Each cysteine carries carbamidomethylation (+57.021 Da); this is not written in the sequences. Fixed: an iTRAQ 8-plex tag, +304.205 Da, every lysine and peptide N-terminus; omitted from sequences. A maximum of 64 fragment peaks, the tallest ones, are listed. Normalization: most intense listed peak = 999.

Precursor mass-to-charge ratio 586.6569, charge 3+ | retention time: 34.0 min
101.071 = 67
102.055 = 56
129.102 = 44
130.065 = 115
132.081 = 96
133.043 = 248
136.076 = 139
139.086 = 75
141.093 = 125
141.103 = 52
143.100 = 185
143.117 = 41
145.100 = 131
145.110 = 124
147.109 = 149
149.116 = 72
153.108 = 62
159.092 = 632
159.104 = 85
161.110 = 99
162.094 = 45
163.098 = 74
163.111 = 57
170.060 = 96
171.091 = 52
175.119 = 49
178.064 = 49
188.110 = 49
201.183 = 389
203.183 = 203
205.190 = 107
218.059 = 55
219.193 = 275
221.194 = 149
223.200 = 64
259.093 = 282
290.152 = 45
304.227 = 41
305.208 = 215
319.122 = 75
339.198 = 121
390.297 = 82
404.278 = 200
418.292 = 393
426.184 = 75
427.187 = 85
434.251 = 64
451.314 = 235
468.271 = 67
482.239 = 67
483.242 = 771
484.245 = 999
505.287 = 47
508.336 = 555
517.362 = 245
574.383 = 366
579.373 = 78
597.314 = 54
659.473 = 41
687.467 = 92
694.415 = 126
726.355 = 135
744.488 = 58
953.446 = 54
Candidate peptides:
* LVGIGCCWGK, probability 0.99
Elemental formula: C64[13C]14H128N20[15N]2O19S2
Theoretical neutral mass: 1756.9578 Da
Matched intensity: 34%
Source protein: DNA polymerase I (polA, B0JWF3)
Position in protein: 384-393
Species: Microcystis aeruginosa
Observed mass: 1756.949 Da
Order not fixed by the main ion series: none
Labelled peaks: 159.09 (immonium W), 508.34 (y2), 418.29 (b1), 574.38 (b3), 133.04 (immonium C(cam)), 517.36 (b2), 451.31 (y1), 305.21 (whole tag), 694.42 (y3), 339.20 (y3-NH3²⁺), 687.47 (b4), 390.30 (a1), 744.49 (b5), 659.47 (a4)

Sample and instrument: Sample source (organism): Microcystis aeruginosa. Recorded for this sample: strain: FACHB-905; material: cells; medium: BG-11 with varied phosphorus; time: 7 days; mixed conditions: phosphorus 5.4 mg/L (2 replicates), 0.054 mg/L (3 replicates), 0 mg/L (3 replicates); fraction: SCX fraction 7. The proteins were cleaved with trypsin. Note that the data were acquired on Q Exactive HF with HCD fragmentation.